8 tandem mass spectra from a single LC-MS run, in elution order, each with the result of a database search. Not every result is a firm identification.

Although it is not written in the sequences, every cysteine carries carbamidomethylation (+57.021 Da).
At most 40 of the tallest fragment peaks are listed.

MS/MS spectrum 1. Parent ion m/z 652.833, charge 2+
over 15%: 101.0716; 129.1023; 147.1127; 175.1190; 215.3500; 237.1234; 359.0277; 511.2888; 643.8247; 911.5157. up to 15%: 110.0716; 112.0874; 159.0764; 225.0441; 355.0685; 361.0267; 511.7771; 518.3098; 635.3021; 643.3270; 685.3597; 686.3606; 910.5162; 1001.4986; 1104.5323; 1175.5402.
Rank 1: no confident match
Observed mass: 1303.651 Da

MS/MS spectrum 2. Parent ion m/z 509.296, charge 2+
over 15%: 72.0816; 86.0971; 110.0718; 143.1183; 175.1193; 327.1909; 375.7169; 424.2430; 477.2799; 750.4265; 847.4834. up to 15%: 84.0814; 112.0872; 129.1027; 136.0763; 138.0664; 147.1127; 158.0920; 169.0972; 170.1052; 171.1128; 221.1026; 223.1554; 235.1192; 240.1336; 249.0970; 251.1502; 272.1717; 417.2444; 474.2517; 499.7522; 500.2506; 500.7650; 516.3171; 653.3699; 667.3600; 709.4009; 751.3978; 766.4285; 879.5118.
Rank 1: none found
Observed mass: 1016.577 Da

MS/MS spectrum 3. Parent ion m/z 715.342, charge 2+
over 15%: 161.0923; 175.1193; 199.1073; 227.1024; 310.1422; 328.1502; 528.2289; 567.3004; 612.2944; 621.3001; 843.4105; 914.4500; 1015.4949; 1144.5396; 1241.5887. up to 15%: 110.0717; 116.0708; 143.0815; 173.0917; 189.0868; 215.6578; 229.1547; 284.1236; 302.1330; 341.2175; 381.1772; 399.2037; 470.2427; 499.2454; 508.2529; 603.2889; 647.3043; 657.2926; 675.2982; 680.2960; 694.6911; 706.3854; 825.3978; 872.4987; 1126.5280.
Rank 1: unknown
Observed mass: 1428.669 Da

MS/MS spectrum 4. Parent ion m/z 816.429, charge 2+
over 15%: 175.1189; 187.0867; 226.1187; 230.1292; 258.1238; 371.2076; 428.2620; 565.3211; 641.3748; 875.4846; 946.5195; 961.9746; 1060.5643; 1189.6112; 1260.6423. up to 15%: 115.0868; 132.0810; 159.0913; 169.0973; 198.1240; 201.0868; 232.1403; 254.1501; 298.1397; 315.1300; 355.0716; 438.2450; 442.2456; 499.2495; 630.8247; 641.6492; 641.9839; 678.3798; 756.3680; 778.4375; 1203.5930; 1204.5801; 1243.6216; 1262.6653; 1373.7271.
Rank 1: no confident match
Observed mass: 1630.843 Da

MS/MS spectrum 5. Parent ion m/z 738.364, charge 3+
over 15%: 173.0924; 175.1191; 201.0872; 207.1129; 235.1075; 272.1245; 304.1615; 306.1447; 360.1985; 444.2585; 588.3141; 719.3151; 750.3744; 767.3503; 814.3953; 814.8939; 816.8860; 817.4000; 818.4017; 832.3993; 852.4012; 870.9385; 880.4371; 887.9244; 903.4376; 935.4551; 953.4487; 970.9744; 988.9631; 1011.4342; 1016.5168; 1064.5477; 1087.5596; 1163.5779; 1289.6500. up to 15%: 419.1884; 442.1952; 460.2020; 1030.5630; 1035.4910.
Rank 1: none found
Observed mass: 2212.070 Da

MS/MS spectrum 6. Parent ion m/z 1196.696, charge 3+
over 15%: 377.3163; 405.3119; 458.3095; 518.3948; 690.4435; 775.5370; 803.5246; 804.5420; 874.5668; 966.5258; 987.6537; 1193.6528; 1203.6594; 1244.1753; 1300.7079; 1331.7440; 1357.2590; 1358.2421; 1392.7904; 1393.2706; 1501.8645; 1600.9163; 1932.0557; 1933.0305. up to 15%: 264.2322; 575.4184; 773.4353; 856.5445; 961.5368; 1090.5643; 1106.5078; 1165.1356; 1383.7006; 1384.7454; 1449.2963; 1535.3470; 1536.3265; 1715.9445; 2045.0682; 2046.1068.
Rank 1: unknown
Observed mass: 3587.066 Da

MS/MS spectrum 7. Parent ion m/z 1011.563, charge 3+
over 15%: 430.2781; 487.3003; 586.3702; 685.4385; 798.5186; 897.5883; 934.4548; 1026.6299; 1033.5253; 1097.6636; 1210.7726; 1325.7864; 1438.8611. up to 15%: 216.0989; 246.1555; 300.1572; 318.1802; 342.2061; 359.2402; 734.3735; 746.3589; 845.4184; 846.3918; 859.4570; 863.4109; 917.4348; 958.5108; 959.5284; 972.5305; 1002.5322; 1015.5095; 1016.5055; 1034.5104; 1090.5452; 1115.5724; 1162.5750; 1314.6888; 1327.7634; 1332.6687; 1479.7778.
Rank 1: unknown
Observed mass: 3031.667 Da

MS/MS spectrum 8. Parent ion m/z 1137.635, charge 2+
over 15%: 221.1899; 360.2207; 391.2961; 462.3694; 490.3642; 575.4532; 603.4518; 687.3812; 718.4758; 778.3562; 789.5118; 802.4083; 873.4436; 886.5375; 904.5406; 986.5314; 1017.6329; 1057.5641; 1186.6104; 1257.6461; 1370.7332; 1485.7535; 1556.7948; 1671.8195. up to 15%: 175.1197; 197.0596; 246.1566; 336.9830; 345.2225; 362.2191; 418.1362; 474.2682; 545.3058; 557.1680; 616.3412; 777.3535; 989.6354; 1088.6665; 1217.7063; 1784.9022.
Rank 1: not identified
Observed mass: 2273.255 Da

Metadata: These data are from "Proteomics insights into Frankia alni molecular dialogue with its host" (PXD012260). This sample is of Frankia alni ACN14a origin. Sample conditions: strain: ACN14a. The proteins underwent trypsin digestion. MS used: Q Exactive.